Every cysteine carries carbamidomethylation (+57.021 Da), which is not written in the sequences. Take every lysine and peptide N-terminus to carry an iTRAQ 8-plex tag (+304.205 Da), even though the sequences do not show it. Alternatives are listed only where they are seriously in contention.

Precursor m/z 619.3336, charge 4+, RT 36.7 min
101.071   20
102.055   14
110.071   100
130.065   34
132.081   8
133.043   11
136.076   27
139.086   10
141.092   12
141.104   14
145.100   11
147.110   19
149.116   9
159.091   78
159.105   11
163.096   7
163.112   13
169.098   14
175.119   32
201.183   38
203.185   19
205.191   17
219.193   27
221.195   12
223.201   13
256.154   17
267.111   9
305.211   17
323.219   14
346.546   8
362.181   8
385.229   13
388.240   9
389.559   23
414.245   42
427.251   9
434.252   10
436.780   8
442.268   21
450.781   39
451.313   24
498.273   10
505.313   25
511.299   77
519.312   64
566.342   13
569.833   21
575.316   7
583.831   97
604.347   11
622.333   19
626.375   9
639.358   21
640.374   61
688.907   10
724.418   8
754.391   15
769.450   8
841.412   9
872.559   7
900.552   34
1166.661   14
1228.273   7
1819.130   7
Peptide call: RTPLQHELPAWSDQPPAAR, 0.99
Modified residues: only the fixed ones
Chemical formula: C103[13C]7H172N33[15N]O31
Bond coverage: 12 of 18
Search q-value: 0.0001
Residues the ladder does not order: R1-Q5, P16-A18
Peak identities: immonium Q at 101.071, immonium E at 102.055, immonium H at 110.071, int. PA-CO at 141.104, immonium W at 159.091, int. PA at 169.098, y1 at 175.119, y5(2+) at 256.154, int. HE at 267.111, whole tag at 305.211, b6(3+) at 346.546, b7(3+) at 389.559, y4 at 414.245, b8(3+) at 427.251, b5-NH3(2+) at 442.268, b5(2+) at 450.781, y5 at 511.299, b6(2+) at 519.312, b7-NH3(2+) at 575.316, b7(2+) at 583.831, y6-NH3 at 622.333, y6 at 639.358, b8(2+) at 640.374, b9(2+) at 688.907, b10(2+) at 724.418, y7 at 754.391, y8 at 841.412, a5 at 872.559, b5 at 900.552, b7 at 1166.661

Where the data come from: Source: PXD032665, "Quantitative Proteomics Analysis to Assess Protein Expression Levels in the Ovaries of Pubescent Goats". The origin of the sample is Capra hircus. Conditions of this sample: strain: Anhui white goat; material: ovary; itraq mix: prepubertal and pubertal ovaries. The digestion used trypsin. Note that the instrument was Q Exactive HF.